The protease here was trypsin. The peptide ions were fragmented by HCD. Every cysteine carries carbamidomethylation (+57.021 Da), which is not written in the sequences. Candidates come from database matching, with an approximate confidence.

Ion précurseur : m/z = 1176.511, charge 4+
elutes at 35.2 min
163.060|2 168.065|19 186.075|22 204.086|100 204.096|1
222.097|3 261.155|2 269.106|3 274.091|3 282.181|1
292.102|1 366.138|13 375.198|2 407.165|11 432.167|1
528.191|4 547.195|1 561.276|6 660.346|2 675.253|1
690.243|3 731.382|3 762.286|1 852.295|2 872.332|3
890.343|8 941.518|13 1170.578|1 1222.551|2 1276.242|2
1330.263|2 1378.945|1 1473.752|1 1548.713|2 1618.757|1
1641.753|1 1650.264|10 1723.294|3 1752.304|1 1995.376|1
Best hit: MHYDQSQPPYYNVTAM[Oxidation]NVPIAVWNGGK with an N-glycan of about 1607 Da, composition not settled, highly likely
Explained peaks:
oxonium HexNAc-2H2O: 168.065
oxonium HexNAc-H2O: 186.075
oxonium HexNAc: 204.086
y3: 261.155
b2: 269.106
int. PIA: 282.181
oxonium HexHexNAc: 366.138
y4: 375.198
b3: 432.167
oxonium Hex2HexNAc: 528.191
b4: 547.195
y5: 561.276
y6: 660.346
b5: 675.253
y7: 731.382
b6: 762.286
b7-H2O: 872.332
b7: 890.343
y9: 941.518
Y4+++: 1276.242
Y5+++: 1330.263
y14: 1473.752
Y0++: 1548.713
Y1++: 1650.264
Y1+Fuc++: 1723.294